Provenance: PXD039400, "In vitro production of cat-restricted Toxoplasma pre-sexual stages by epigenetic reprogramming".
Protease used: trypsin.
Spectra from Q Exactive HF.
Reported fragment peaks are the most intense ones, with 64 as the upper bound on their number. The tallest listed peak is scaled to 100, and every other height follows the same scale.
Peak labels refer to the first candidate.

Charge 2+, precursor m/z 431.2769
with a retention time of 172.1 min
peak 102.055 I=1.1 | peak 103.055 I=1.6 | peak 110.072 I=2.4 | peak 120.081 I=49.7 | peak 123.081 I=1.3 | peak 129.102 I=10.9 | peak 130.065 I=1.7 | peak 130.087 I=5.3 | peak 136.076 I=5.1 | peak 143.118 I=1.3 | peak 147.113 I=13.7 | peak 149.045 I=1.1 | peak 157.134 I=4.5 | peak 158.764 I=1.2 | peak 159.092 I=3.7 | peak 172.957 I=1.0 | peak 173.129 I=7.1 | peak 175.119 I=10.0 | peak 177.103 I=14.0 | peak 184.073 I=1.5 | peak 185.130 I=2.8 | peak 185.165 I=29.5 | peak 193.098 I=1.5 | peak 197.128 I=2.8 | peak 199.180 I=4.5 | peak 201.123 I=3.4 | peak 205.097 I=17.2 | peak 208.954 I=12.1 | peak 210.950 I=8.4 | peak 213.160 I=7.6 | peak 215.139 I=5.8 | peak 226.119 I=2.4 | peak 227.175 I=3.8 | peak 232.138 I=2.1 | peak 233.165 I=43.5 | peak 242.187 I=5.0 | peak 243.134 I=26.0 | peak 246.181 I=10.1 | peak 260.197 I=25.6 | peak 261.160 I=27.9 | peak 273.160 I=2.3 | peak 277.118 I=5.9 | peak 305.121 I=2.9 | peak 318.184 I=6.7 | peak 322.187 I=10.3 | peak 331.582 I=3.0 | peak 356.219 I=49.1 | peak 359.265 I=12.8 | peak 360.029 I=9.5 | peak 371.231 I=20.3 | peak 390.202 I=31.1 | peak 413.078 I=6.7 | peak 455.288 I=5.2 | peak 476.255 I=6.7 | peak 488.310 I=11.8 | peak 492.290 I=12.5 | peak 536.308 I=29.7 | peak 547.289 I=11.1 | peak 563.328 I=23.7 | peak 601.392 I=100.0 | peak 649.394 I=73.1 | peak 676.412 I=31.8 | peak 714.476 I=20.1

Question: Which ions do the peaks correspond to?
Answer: 147.11 (y1); 246.18 (y2); 359.27 (y3); 488.31 (y4); 601.39 (y5); 714.48 (y6); 261.16 (b2); 129.10 (y1-H2O); 130.09 (y1-NH3); 233.17 (a2); 356.22 (int LLE); 455.29 (int LELV); 102.06 (immonium E); 120.08 (immonium F)

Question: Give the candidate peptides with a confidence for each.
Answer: FLLELVK
Match probability: 0.98
Other contenders: n/a